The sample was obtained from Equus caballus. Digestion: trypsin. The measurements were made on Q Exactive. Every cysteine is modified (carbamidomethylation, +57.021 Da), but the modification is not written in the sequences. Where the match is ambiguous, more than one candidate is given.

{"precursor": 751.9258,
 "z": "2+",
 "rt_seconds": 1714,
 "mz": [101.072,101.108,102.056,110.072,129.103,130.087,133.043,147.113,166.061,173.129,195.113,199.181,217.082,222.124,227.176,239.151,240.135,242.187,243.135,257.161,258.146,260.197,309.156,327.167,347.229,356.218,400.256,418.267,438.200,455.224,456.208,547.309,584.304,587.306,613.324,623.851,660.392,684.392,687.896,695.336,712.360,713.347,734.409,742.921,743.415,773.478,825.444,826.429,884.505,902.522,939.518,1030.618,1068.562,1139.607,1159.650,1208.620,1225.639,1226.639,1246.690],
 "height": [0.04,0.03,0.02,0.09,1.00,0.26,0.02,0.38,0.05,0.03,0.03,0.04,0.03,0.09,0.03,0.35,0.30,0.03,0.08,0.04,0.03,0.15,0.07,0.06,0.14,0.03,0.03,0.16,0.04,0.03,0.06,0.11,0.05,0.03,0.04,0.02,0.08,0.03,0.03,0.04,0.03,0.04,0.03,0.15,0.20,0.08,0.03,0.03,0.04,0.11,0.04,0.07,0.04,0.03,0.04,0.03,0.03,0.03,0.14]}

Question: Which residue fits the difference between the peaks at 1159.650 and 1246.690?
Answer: The difference is 87.040, which corresponds to serine (S), residue mass 87.032.

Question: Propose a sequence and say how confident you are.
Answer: QKSEKELLEASLK
Probability correct: 99%

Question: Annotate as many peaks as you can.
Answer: 101.072 -> a1 | 101.108 -> imm K | 102.056 -> imm E | 129.103 -> y1-H2O | 130.087 -> y1-NH3 | 147.113 -> y1 | 199.181 -> int(LL-CO) | 217.082 -> int(SE) | 227.176 -> int(LL) | 239.151 -> b2-H2O | 240.135 -> b2-NH3 | 242.187 -> y2-H2O | 243.135 -> int(EL) | 257.161 -> b2 | 258.146 -> int(EK) | 260.197 -> y2 | 327.167 -> b3-NH3 | 347.229 -> y3 | 356.218 -> int(ELL) | 400.256 -> y4-H2O | 418.267 -> y4 | 455.224 -> b4-H2O | 456.208 -> b4-NH3 | 547.309 -> y5 | 584.304 -> b5-NH3 | 613.324 -> b11-H2O²⁺ | 623.851 -> y11²⁺ | 660.392 -> y6 | 687.896 -> y12²⁺ | 712.360 -> b6-H2O | 713.347 -> b6-NH3 | 742.921 -> parent-H2O²⁺ | 743.415 -> parent-NH3²⁺ | 773.478 -> y7 | 825.444 -> b7-H2O | 826.429 -> b7-NH3 | 884.505 -> y8-H2O | 902.522 -> y8 | 939.518 -> b8-NH3 | 1030.618 -> y9 | 1068.562 -> b9-NH3 | 1159.650 -> y10 | 1225.639 -> b11-H2O | 1226.639 -> b11-NH3 | 1246.690 -> y11

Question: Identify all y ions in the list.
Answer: y1, y2, y3, y4, y5, y6, y7, y8, y9, y10, y11 and y12.

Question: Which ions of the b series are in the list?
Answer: b2.